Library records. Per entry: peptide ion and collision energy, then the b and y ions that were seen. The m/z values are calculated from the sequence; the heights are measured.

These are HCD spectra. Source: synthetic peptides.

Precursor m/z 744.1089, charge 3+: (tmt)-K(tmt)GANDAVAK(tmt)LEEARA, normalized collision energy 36
<peaks>
246.156 11% = y2
317.193 66% = y3
358.247 3% = b3++
415.268 4% = b4++
446.236 22% = y4
472.782 53% = b5++
508.300 24% = b6++
523.314 6% = y7++
557.835 13% = b7++
558.832 11% = y8++
575.278 5% = y5
587.428 13% = b1
593.353 6% = b8++
608.367 15% = y9++
643.885 100% = y10++
688.362 8% = y6
701.399 11% = y11++
715.487 3% = b3
758.420 4% = y12++
771.982 15% = b9++
822.449 10% = y14++
828.524 8% = b10++
829.530 8% = b4
893.046 20% = b11++
944.557 48% = b5
957.567 41% = b12++
993.085 9% = b13++
1015.594 4% = b6
1045.620 5% = y7
1114.662 5% = b7
1116.657 8% = y8
1215.726 4% = y9
1286.763 10% = y10
1401.790 3% = y11
</peaks>

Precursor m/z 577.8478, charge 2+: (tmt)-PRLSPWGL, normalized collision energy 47
<peaks>
132.102 100% = y1
189.123 46% = y2
327.223 66% = b1
342.224 90% = b4++
375.203 28% = y3
390.750 82% = b5++
472.255 46% = y4
483.324 34% = b2
483.790 24% = b6++
512.300 10% = b7++
559.287 12% = y5
596.408 26% = b3
683.440 34% = b4
780.493 10% = b5
966.572 4% = b6
</peaks>

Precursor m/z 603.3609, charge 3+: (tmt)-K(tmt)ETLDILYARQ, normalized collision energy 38
<peaks>
147.076 7% = y1
294.218 5% = b1++
303.178 2% = y2
358.739 18% = b2++
374.215 2% = y3
409.263 15% = b3++
465.805 6% = b4++
523.318 100% = b5++
537.278 8% = y4
579.860 37% = b6++
587.428 1% = b1
636.402 35% = b7++
650.362 9% = y5
717.934 7% = b8++
753.453 5% = b9++
763.446 26% = y6
878.473 6% = y7
991.557 3% = y8
1045.629 2% = b5
1092.605 3% = y9
1221.647 2% = y10
</peaks>

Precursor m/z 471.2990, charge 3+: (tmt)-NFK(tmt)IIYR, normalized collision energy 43
<peaks>
175.119 96% = y1
338.182 17% = y2
344.213 40% = b1
424.773 100% = b3++
451.266 14% = y3
461.308 4% = y5++
481.315 52% = b4++
491.282 16% = b2
534.842 9% = y6++
537.857 14% = b5++
564.350 15% = y4
</peaks>

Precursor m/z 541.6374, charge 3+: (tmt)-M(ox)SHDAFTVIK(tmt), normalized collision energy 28
<peaks>
301.152 4% = b3++
358.665 52% = b4++
376.276 61% = y1
394.184 79% = b5++
464.238 2% = b2
467.718 38% = b6++
489.360 100% = y2
518.242 29% = b7++
567.776 11% = b8++
588.428 43% = y3
601.297 4% = b3
624.318 2% = b9++
689.476 45% = y4
716.323 3% = b4
787.361 5% = b5
836.544 16% = y5
907.581 5% = y6
934.429 4% = b6
1022.608 1% = y7
1035.477 1% = b7
</peaks>

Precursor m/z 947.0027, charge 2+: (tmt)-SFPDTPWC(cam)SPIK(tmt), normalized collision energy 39
<peaks>
317.202 100% = b1
376.276 91% = y1
464.271 75% = b2
489.360 6% = y2
558.807 3% = y7++
561.323 2% = b3
586.413 85% = y3
673.445 40% = y4
676.350 97% = b4
715.371 2% = y10++
777.398 27% = b5
833.475 23% = y5
874.451 2% = b6
1019.555 7% = y6
1060.530 5% = b7
1116.607 26% = y7
1217.655 11% = y8
1220.561 4% = b8
1307.593 3% = b9
1332.682 1% = y9
1429.735 9% = y10
</peaks>

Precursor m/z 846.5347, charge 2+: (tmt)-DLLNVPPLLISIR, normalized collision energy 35
<peaks>
175.119 19% = y1
288.203 2% = y2
345.197 42% = b1
375.235 5% = y3
454.800 2% = y8++
458.281 38% = b2
488.319 4% = y4
571.365 30% = b3
601.403 4% = y5
685.408 76% = b4
784.477 68% = b5
811.540 7% = y7
881.529 2% = b6
908.593 100% = y8
1007.661 15% = y9
1091.666 5% = b8
1121.704 24% = y10
1234.788 20% = y11
1317.834 2% = b10
1347.872 13% = y12
1517.950 2% = b12
</peaks>

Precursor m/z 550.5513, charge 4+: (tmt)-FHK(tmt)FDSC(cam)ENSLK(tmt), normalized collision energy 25
<peaks>
245.184 5% = y2++
288.700 2% = y3++
345.721 4% = y4++
376.276 100% = y1
378.555 4% = b5+++
407.566 4% = b6+++
436.281 7% = b3++
460.909 8% = b7+++
489.360 39% = y2
503.924 33% = b8+++
509.816 3% = b4++
514.298 7% = b2
541.938 41% = b9+++
567.329 14% = b5++
570.949 46% = b10+++
576.392 30% = y3
608.643 2% = b11+++
610.845 13% = b6++
690.435 19% = y4
690.860 19% = b7++
755.382 32% = b8++
812.403 19% = b9++
819.477 3% = y5
855.919 17% = b10++
</peaks>

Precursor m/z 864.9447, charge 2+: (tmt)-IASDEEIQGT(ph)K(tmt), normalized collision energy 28
<peaks>
343.254 51% = b1
376.276 100% = y1
414.291 20% = b2
616.350 44% = b4
745.393 16% = b5
855.454 28% = y5
874.436 30% = b6
987.520 23% = b7
1115.578 17% = b8
1386.635 7% = y10
</peaks>

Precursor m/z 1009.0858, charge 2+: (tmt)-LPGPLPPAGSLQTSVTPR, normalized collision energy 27
<peaks>
175.119 1% = y1
272.172 3% = y2
343.254 100% = b1
373.219 2% = y3
440.307 3% = b2
497.328 5% = b3
655.857 17% = y13++
707.465 22% = b5
760.925 1% = y15++
789.436 1% = y16++
837.962 80% = y17++
972.608 1% = b8
988.542 1% = y9
1045.564 1% = y10
1213.654 2% = y12
1310.706 16% = y13
1520.843 2% = y15
1674.917 14% = y17
</peaks>

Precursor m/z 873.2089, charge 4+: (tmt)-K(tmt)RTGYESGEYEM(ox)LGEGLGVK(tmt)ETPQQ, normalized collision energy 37
<peaks>
147.076 18% = y1
275.135 11% = y2
372.188 100% = y3
473.235 10% = y4
480.272 2% = y6++
489.605 7% = b9+++
532.834 2% = b5++
543.959 7% = b10+++
558.317 2% = y8++
586.974 30% = b11+++
587.428 2% = b1
597.356 13% = b6++
635.985 28% = b12+++
640.872 3% = b7++
669.383 7% = b8++
673.680 3% = b13+++
692.687 4% = b14+++
733.904 49% = b9++
735.701 2% = b15+++
743.529 1% = b2
754.709 2% = b16+++
815.435 24% = b10++
866.461 14% = y14++
879.957 73% = b11++
953.474 31% = b12++
959.536 20% = y6
963.519 3% = b20+++
1006.533 13% = b21+++
1038.527 6% = b14++
1040.216 3% = b22+++
1058.604 6% = y7
1103.049 4% = b15++
1115.626 17% = y8
1131.559 7% = b16++
1193.704 2% = b6
1216.612 2% = b18++
1285.731 4% = y10
1466.800 1% = b9
</peaks>

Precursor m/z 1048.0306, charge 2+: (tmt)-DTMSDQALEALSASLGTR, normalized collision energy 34
<peaks>
175.119 15% = y1
345.197 49% = b1
446.245 16% = b2
577.285 26% = b3
604.341 8% = y6
664.317 11% = b4
691.373 22% = y7
779.344 100% = b5
875.495 30% = y9
907.403 18% = b6
978.440 29% = b7
1004.537 18% = y10
1091.524 16% = b8
1117.621 19% = y11
1188.658 14% = y12
1220.567 14% = b9
1291.604 18% = b10
1316.717 51% = y13
1404.688 13% = b11
1518.776 18% = y15
1750.864 11% = y17
</peaks>